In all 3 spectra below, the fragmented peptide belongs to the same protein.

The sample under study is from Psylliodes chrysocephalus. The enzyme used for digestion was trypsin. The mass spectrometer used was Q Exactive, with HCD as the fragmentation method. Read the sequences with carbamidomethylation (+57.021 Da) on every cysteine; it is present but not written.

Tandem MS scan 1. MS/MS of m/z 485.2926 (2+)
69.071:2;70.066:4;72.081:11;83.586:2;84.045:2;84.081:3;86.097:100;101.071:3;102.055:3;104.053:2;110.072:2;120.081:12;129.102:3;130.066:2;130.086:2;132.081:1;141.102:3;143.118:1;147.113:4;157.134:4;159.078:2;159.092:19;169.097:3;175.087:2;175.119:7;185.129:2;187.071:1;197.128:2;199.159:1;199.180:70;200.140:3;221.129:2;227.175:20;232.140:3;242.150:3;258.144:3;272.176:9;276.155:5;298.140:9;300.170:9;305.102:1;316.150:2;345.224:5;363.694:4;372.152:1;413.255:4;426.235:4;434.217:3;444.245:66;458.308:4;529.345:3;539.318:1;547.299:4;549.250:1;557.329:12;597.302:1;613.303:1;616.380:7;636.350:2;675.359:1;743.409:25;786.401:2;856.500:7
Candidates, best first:
* ILWLPAEK	99%
Peak identities:
69.071:2 "n/a";70.066:4 "imm(P)";72.081:11 "n/a";83.586:2 "n/a";84.045:2 "imm(E-H2O)";84.081:3 "imm(K-NH3)";86.097:100 "imm(L/I)";101.071:3 "n/a";102.055:3 "imm(E)";104.053:2 "n/a";110.072:2 "n/a";120.081:12 "n/a";129.102:3 "y1-H2O";130.066:2 "n/a";130.086:2 "y1-NH3";132.081:1 "n/a";141.102:3 "int(PA-CO)";143.118:1 "n/a";147.113:4 "y1";157.134:4 "n/a";159.078:2 "n/a";159.092:19 "imm(W)";169.097:3 "int(PA)";175.087:2 "n/a";175.119:7 "n/a";185.129:2 "n/a";187.071:1 "n/a";197.128:2 "n/a";199.159:1 "n/a";199.180:70 "a2";200.140:3 "n/a";221.129:2 "n/a";227.175:20 "b2";232.140:3 "n/a";242.150:3 "n/a";258.144:3 "y2-H2O";272.176:9 "int(LW-CO)";276.155:5 "y2";298.140:9 "int(PAE)";300.170:9 "int(LW)";305.102:1 "n/a";316.150:2 "n/a";345.224:5 "n/a";363.694:4 "y6-NH3++";372.152:1 "n/a";413.255:4 "b3";426.235:4 "y4-H2O";434.217:3 "n/a";444.245:66 "y4";458.308:4 "n/a";529.345:3 "n/a";539.318:1 "y5-H2O";547.299:4 "n/a";549.250:1 "n/a";557.329:12 "y5";597.302:1 "n/a";613.303:1 "n/a";616.380:7 "n/a";636.350:2 "n/a";675.359:1 "n/a";743.409:25 "y6";786.401:2 "n/a";856.500:7 "y7"

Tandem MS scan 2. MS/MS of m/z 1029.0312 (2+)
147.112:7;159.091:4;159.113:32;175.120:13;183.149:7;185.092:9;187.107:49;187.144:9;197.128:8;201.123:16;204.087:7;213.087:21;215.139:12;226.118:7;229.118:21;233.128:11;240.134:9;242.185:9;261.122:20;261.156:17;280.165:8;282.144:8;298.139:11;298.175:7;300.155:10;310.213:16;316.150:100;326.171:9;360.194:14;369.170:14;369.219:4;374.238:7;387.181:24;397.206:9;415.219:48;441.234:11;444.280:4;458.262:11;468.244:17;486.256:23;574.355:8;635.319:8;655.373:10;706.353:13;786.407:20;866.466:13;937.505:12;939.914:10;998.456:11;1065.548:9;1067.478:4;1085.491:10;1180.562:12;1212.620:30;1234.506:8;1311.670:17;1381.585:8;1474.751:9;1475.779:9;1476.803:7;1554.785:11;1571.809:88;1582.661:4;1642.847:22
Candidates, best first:
* SVEVAPYVFQAYESILKN	99%
Peak identities:
147.112:7 "n/a";159.091:4 "n/a";159.113:32 "a2";175.120:13 "n/a";183.149:7 "n/a";185.092:9 "n/a";187.107:49 "b2";187.144:9 "n/a";197.128:8 "n/a";201.123:16 "int(SI)";204.087:7 "n/a";213.087:21 "n/a";215.139:12 "n/a";226.118:7 "n/a";229.118:21 "int(VE)";233.128:11 "int(PY-CO)";240.134:9 "n/a";242.185:9 "int(LK)";261.122:20 "int(PY)";261.156:17 "y2";280.165:8 "n/a";282.144:8 "int(EVA-H2O)";298.139:11 "b3-H2O";298.175:7 "n/a";300.155:10 "int(EVA)";310.213:16 "n/a";316.150:100 "b3";326.171:9 "n/a";360.194:14 "int(PYV)";369.170:14 "n/a";369.219:4 "n/a";374.238:7 "y3";387.181:24 "n/a";397.206:9 "b4-H2O";415.219:48 "b4";441.234:11 "n/a";444.280:4 "n/a";458.262:11 "a5";468.244:17 "b5-H2O";486.256:23 "b5";574.355:8 "y5";635.319:8 "int(PYVFQ)";655.373:10 "n/a";706.353:13 "int(PYVFQA)";786.407:20 "y13++";866.466:13 "y7";937.505:12 "y8";939.914:10 "n/a";998.456:11 "n/a";1065.548:9 "y9";1067.478:4 "n/a";1085.491:10 "n/a";1180.562:12 "n/a";1212.620:30 "y10";1234.506:8 "n/a";1311.670:17 "n/a";1381.585:8 "n/a";1474.751:9 "y12";1475.779:9 "n/a";1476.803:7 "n/a";1554.785:11 "y13-NH3";1571.809:88 "y13";1582.661:4 "n/a";1642.847:22 "y14"

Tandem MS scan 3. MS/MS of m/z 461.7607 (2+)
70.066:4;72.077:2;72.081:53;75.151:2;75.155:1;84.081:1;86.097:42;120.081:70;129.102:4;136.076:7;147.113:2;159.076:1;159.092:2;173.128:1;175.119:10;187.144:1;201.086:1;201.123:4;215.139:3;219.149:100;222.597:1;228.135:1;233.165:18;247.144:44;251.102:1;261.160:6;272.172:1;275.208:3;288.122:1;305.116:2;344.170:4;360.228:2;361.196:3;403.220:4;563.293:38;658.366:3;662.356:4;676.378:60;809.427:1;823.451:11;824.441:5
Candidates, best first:
* VFLTTWR	98%
Peak identities:
70.066:4 "n/a";72.077:2 "n/a";72.081:53 "imm(V)";75.151:2 "n/a";75.155:1 "n/a";84.081:1 "n/a";86.097:42 "imm(L/I)";120.081:70 "imm(F)";129.102:4 "n/a";136.076:7 "n/a";147.113:2 "n/a";159.076:1 "n/a";159.092:2 "imm(W)";173.128:1 "n/a";175.119:10 "y1";187.144:1 "int(LT-CO)";201.086:1 "n/a";201.123:4 "n/a";215.139:3 "int(LT)";219.149:100 "a2";222.597:1 "n/a";228.135:1 "n/a";233.165:18 "int(FL-CO)";247.144:44 "b2";251.102:1 "n/a";261.160:6 "int(FL)";272.172:1 "n/a";275.208:3 "n/a";288.122:1 "n/a";305.116:2 "n/a";344.170:4 "y2-NH3";360.228:2 "b3";361.196:3 "y2";403.220:4 "y6-H2O++";563.293:38 "y4";658.366:3 "y5-H2O";662.356:4 "n/a";676.378:60 "y5";809.427:1 "n/a";823.451:11 "y6";824.441:5 "n/a"

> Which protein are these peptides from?
AP complex subunit beta (PSYICH_LOCUS10008, A0A9P0D5F0).

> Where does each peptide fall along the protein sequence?
ILWLPAEK (697-704), VFLTTWR (820-826), SVEVAPYVFQAYESILKN (904-921).

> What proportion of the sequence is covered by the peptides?
Sequence coverage is 4% (33 of 921 residues).